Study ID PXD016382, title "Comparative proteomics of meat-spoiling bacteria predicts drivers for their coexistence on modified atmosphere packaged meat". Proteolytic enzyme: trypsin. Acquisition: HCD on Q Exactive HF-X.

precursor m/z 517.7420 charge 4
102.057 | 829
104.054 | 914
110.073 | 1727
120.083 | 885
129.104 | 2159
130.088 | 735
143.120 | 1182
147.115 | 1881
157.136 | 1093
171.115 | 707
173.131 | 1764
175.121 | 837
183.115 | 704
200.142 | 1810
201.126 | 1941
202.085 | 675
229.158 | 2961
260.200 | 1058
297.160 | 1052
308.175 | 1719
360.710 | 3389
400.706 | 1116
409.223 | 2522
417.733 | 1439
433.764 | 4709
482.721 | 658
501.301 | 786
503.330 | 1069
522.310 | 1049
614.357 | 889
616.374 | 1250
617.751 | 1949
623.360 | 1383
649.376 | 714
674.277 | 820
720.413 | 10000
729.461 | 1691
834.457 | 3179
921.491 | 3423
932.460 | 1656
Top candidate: TREGN(deam)DMYHEMAESGVLK (prob. 55%); else anything else (prob. 45%)
Neutral mass: 2066.939 Da
Peak assignments: [(129.104, "y1-H2O"), (617.751, "b10^2+"), (147.115, "y1"), (110.073, "imm. H"), (308.175, "y6-NH3^2+"), (260.200, "y2"), (104.054, "imm. M"), (614.357, "y6-H2O"), (102.057, "imm. E"), (674.277, "b6"), (130.088, "y1-NH3")]